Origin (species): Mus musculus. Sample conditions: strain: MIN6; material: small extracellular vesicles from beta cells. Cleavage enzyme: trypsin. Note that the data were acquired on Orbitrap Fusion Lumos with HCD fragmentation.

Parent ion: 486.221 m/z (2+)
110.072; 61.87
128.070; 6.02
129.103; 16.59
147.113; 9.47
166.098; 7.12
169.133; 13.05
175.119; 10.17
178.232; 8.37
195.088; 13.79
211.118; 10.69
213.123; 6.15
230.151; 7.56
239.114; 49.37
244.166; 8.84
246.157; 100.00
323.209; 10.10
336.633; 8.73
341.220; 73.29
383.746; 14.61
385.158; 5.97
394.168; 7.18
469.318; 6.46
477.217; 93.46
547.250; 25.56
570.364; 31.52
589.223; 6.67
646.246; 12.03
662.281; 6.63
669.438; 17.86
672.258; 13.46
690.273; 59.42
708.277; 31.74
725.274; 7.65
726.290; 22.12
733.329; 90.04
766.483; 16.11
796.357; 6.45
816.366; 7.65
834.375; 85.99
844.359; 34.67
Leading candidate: HTWGEDAR
Probability: 0.99
Competing matches: none found
Mods: none | Molecular formula: C41H58N14O14 | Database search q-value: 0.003 | Protein: Neuroendocrine convertase 2 (Pcsk2, P21661) | Protein positions: 557-564 | Observed mass: 970.427 Da | Peptide ends: one end was not made by the enzyme
Interpreted peaks: {"y(2)": 246.157, "parent-H2O++": 477.217, "y(6)": 733.329, "y(7)": 834.375, "imm H": 110.072, "b(2)": 239.114, "b(6)-H2O": 708.277, "y(5)": 547.250, "b(6)": 726.290, "a(2)": 211.118, "y(1)": 175.119, "y(7)-H2O": 816.366}